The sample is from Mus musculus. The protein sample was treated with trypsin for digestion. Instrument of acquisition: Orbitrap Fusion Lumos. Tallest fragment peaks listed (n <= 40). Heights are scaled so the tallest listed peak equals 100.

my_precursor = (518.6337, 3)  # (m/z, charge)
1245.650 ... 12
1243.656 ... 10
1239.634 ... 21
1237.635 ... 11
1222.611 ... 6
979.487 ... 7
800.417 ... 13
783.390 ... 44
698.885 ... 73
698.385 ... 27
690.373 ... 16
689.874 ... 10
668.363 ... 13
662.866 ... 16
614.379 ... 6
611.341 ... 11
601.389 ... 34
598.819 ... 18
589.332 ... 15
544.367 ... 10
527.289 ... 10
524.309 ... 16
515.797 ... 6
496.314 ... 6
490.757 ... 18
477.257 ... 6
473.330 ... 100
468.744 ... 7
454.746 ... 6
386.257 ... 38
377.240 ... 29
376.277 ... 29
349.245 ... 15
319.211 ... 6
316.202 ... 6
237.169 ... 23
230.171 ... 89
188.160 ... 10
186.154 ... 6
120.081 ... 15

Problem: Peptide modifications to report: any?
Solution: Yes, it bears a TMT 6/10/11-plex tag on the N-terminus, methylation on R6 and a TMT 6/10/11-plex tag on K10.

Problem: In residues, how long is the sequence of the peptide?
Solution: 10 residues.

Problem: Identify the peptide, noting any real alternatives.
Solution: (+229.16)-FFSGDR(+14.02)GAPK(+229.16)
P(correct): 90%

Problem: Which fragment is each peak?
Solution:
ion	m/z
y1	376.277
y2	473.330
y2^2	237.169
y3	544.367
y4	601.389
y5^2	386.257
y8^2	515.797
y9^2	589.332
b1	377.240
b2	524.309
b3	611.341
b4	668.363
b5	783.390
b6^2	477.257
b6-NH3^2	468.744
a1	349.245
a2	496.314
imm. F	120.081
tag ion	230.171